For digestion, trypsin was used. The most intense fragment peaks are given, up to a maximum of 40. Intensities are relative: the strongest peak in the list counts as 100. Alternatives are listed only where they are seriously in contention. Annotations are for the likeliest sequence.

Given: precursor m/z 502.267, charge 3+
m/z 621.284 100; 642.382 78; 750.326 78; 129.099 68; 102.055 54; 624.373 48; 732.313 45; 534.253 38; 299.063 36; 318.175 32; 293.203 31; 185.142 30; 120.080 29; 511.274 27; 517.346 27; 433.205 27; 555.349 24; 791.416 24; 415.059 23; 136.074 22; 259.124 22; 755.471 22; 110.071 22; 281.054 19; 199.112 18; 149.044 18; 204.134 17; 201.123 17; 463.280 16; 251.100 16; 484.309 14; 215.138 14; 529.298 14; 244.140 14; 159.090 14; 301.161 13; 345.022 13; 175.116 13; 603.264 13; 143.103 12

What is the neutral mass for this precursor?
By the relation M = (m/z − 1.00728) × 3, M is 1503.779 Da.

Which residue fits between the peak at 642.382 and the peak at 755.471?
Subtraction gives 113.089, which matches the residue mass of leucine or isoleucine (L/I) (113.084).

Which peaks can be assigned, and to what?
[(204.13, "y2+ +GK"), (318.18, "y3+ +N"), (433.21, "y4+ +D"), (534.25, "y5+ +T"), (621.28, "y6+ +S"), (750.33, "y7+ +E"), (484.31, "b4+"), (555.35, "b5+ +A"), (642.38, "b6+ +S"), (755.47, "b7+ +I"), (732.31, "y7-H2O+"), (624.37, "b6-H2O+"), (201.12, "internal SI"), (102.06, "immonium E")]

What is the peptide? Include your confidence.
KELIASIESTDNGK, confident, 99%

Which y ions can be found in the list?
y2, y3, y4, y5, y6 and y7.

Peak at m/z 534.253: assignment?
The ion observed at m/z 534.253 is y5+. It represents the last 5 residues (TDNGK), charge 1+.

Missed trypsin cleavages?
1, on the C-terminal side of K1.